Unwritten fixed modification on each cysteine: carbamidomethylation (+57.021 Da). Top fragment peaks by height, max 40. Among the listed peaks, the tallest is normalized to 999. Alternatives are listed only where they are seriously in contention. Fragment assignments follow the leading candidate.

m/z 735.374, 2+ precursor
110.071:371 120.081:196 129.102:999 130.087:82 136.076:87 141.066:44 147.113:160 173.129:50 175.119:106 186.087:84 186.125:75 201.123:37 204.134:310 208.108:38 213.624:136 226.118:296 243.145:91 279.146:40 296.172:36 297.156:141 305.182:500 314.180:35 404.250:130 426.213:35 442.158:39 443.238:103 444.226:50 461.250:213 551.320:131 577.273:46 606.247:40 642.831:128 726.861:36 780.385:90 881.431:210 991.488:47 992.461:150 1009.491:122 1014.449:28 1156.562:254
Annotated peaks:
147.113  y(1)
204.134  y(2)
305.182  y(3)
404.250  y(4)
551.320  y(5)
780.385  y(7)
881.431  y(8)
1009.491  y(9)
1156.562  y(10)
642.831  y(11)^2
186.087  b(2)
314.180  b(3)
461.250  b(4)
129.102  y(1)-H2O
130.087  y(1)-NH3
186.125  y(2)-H2O
991.488  y(9)-H2O
992.461  y(9)-NH3
296.172  b(3)-H2O
297.156  b(3)-NH3
443.238  b(4)-H2O
444.226  b(4)-NH3
726.861  parent-NH3^2
173.129  int. VT-CO
201.123  int. VT
243.145  int. NK
120.081  Imm-F
Possible peptides:
  ANKFQTNDFVTGK - very strong, 99%
Elemental formula: C65H100N18O21; Observed mass: 1468.733 Da

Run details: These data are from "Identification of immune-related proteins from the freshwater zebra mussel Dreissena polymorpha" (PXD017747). The sample analysed here came from Dreissena polymorpha. Digestion: trypsin. MS instrument: Q Exactive HF.